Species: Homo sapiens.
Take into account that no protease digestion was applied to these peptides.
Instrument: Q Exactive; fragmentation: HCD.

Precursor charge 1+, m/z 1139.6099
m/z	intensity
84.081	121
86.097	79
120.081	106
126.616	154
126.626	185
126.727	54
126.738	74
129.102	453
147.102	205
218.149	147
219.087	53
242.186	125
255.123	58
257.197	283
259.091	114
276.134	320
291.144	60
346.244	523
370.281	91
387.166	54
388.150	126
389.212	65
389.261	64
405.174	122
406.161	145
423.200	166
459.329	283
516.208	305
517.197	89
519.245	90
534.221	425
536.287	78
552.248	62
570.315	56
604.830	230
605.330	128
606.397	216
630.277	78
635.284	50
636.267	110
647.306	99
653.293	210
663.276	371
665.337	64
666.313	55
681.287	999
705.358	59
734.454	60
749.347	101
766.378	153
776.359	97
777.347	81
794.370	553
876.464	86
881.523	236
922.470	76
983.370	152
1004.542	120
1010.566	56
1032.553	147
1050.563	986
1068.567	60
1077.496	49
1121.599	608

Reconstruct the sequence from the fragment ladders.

The neutral mass of the precursor (m/z 1139.6099, 1+) is 1138.603 Da.

Stepping through the y ions from the C-terminus, beginning from water plus a proton (19.018):
y2 218.149: +199.131 = tentatively A + K, order unknown
y3 346.244: +128.095 = K
y4 459.329: +113.085 = L/I
y5 606.397: +147.068 = F
y6 734.454: +128.057 = Q
y7 881.523: +147.069 = F
y8 1010.566: +129.043 = E
Whole peptide (MH+) minus the last y ion: 129.04 = E

From the N-terminus, the b series, with one proton (1.007) as its origin:
b2 259.091: +258.084 = a mass that would fit E + E
b3 406.161: +147.070 = F
b4 534.221: +128.060 = Q
b5 681.287: +147.066 = F
b6 794.370: +113.083 = L/I
b7 922.470: +128.100 = K
b8 1050.563: +128.093 = K
MH+ minus water minus the last b ion: 71.04 = A

For the matched peptide, EEFQFIKKA, the calculated mass is 1138.602 Da. These steps cannot tell L from I.

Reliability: 0.99
Fragment assignments: 218.149 = y2; 346.244 = y3; 459.329 = y4; 606.397 = y5; 734.454 = y6; 881.523 = y7; 1010.566 = y8; 259.091 = b2; 406.161 = b3; 534.221 = b4; 681.287 = b5; 794.370 = b6; 922.470 = b7; 1050.563 = b8; 516.208 = b4-H2O; 517.197 = b4-NH3; 663.276 = b5-H2O; 776.359 = b6-H2O; 777.347 = b6-NH3; 1032.553 = b8-H2O; 653.293 = a5; 766.378 = a6; 1121.599 = parent-H2O; 242.186 = int IK; 257.197 = int KK; 276.134 = int FQ; 370.281 = int IKK; 387.166 = int EFQ-H2O; 405.174 = int EFQ; 423.200 = int FQF; 536.287 = int FQFI; 552.248 = int EFQF; 84.081 = immonium K-NH3; 86.097 = immonium L/I; 120.081 = immonium F